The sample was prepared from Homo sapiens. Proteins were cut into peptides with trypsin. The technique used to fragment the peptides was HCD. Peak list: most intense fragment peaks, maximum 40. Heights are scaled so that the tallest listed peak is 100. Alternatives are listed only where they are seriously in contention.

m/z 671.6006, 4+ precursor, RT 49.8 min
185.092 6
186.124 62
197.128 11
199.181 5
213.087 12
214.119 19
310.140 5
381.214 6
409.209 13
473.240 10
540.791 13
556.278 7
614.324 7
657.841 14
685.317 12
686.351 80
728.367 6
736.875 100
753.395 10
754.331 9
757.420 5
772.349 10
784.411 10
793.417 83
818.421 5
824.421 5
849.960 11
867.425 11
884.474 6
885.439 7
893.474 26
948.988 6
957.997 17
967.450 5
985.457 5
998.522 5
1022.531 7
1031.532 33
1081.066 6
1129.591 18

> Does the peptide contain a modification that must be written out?
No, none to report.

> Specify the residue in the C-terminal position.
Arginine (R)

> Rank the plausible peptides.
NVPDPVFESILTGSFPLMSHPSRR (99%)

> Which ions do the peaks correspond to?
int. PS at 185.092 | a2 at 186.124 | int. VP at 197.128 | int. PD at 213.087 | b2 at 214.119 | int. PDP at 310.140 | int. VPDP at 409.209 | int. PVFE at 473.240 | y9(2+) at 540.791 | int. PDPVF at 556.278 | y10(2+) at 614.324 | y11(2+) at 657.841 | int. PDPVFE at 685.317 | y12(2+) at 686.351 | y13-NH3(2+) at 728.367 | y13(2+) at 736.875 | y20(3+) at 753.395 | y14-H2O(2+) at 784.411 | y14(2+) at 793.417 | y15(2+) at 849.960 | y16-H2O(2+) at 884.474 | y16(2+) at 893.474 | y17-H2O(2+) at 948.988 | y17(2+) at 957.997 | b9-H2O at 967.450 | b9 at 985.457 | y18-H2O(2+) at 1022.531 | y18(2+) at 1031.532 | y19(2+) at 1081.066 | y20(2+) at 1129.591

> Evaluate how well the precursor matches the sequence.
+5.4 ppm, based on a calculated m/z of 671.5970.

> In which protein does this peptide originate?
G patch domain-containing protein 2 (GPATCH2, Q9NW75), residues 316 to 339.

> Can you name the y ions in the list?
y9, y10, y11, y12, y13, y14, y15, y16, y17, y18, y19 and y20.